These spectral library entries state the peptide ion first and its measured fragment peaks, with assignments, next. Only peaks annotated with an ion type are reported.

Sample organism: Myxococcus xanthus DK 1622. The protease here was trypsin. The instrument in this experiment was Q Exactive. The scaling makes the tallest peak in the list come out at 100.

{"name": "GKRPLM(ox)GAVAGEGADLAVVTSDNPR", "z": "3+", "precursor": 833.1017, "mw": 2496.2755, "ms2": [[175.1191, 14, "y1"], [201.1234, 5, "int VT"], [255.1451, 4, "y2-NH3"], [272.1706, 11, "y2"], [300.1554, 10, "int ADL"], [386.2144, 18, "y3"], [499.2874, 6, "b10²⁺"], [588.2747, 24, "y5"], [592.3193, 11, "b12²⁺"], [656.3433, 12, "b14²⁺"], [689.3216, 52, "y6"], [705.3505, 5, "b15-NH3²⁺"], [713.8575, 42, "b15²⁺"], [770.3983, 21, "b16²⁺"], [788.3900, 100, "y7"], [805.9204, 30, "b17²⁺"], [855.4471, 13, "b18²⁺"], [887.4595, 70, "y8"], [926.5220, 13, "b9"], [958.4951, 69, "y9"], [997.5607, 14, "b10"], [1071.5797, 15, "y10"], [1183.6362, 11, "b12"], [1186.6049, 16, "y11"], [1314.6671, 11, "y13"]]}
Certainty: 99%